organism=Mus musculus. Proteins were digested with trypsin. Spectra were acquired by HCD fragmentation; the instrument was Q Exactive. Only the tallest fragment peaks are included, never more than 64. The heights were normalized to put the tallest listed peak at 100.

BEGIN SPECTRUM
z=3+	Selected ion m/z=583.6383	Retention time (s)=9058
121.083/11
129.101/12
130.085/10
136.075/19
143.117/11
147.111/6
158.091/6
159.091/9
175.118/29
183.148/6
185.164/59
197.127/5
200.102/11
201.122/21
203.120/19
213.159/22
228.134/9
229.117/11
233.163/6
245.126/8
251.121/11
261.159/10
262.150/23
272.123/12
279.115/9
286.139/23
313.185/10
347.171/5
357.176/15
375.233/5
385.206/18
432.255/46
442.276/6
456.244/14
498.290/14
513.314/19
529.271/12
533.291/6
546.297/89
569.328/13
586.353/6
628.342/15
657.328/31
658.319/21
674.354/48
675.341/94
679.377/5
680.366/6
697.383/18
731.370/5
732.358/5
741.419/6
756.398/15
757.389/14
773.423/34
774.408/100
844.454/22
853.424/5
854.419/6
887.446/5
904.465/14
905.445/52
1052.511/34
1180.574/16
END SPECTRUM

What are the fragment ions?
y7 = 774.408, y6 = 675.341, y5 = 546.297, a2 = 185.164, y8 = 905.445, y4 = 432.255, y9 = 1052.511, y6-18 = 657.328, y1 = 175.118, int GDL = 286.139, y2 = 262.150, b8 = 844.454, b2 = 213.159, y6-17 = 658.319, int LS = 201.122, b4 = 385.206, b7 = 697.383, y10 = 1180.574, y7-18 = 756.398, int GDLA = 357.176, b5 = 498.290, b6 = 569.328, int VGD = 272.123, y5-17 = 529.271, int AQ = 200.102, int FM-28 = 251.121, int DL = 229.117, int LAQ = 313.185, int FM = 279.115, y2-17 = 245.126, y1-17 = 158.091, b7-18 = 679.377, int AQF = 347.171, y3 = 375.233

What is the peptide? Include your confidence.
IVGDLAQFMVQ(deam)NGLSR (95%)

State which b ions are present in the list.
b2, b4, b5, b6, b7 and b8.